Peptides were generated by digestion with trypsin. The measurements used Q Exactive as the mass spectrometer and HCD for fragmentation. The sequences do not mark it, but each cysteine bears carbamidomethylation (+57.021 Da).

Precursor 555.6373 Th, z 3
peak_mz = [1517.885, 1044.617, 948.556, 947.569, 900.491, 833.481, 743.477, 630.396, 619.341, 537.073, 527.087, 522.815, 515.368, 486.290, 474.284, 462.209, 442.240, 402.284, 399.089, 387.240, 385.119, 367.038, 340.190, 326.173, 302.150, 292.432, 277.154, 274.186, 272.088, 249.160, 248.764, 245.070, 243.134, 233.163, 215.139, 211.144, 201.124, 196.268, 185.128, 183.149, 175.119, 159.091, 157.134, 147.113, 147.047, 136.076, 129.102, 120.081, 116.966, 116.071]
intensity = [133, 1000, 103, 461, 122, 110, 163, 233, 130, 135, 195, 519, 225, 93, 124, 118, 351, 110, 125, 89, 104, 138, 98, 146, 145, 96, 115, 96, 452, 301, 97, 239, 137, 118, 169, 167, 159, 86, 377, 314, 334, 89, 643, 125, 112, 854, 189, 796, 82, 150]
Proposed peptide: LADSSFPGFIDLVKR [low]; or LADSSFPGFLDLVKR [low]
Mass alone cannot separate the I and L versions.
Interpreted peaks (first sequence):
ion	m/z
Imm-F	120.081
a2	157.134
y1	175.119
b2	185.128
internal FPG	302.150
y3	402.284
y8^2	474.284
y4	515.368
y9^2	522.815
y5	630.396
y6	743.477
y8	947.569
y9	1044.617